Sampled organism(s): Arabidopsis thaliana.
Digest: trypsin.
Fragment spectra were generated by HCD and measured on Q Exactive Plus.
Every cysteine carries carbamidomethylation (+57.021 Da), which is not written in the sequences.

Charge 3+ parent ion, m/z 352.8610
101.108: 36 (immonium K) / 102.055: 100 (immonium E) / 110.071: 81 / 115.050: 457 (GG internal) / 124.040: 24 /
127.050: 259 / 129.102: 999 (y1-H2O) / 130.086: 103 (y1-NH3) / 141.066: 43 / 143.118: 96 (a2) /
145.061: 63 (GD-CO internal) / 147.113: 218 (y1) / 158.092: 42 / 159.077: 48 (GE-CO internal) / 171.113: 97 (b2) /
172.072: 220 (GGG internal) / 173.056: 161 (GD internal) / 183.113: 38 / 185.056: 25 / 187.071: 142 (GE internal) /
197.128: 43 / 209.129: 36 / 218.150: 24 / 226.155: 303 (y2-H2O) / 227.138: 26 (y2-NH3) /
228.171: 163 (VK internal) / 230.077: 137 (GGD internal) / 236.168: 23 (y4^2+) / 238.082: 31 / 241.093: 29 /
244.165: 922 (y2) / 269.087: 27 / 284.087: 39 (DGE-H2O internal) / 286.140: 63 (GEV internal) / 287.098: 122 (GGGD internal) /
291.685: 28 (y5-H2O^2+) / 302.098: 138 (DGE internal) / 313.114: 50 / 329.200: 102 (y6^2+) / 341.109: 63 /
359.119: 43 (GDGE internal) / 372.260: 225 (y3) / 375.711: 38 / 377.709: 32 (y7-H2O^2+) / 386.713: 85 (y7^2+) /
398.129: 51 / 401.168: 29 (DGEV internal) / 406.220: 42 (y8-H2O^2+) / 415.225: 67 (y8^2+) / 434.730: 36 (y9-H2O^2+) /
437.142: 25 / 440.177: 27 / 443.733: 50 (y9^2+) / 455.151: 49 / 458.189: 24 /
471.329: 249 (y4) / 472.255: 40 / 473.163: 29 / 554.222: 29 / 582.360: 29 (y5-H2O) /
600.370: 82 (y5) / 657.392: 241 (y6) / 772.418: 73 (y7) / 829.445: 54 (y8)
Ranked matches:
1) LGGGDGEVKPK, probability 0.99
PTMs: none; Precursor mass error: +0.0 ppm; Matched intensity: 85%; Residues the ladder does not order: L1-G2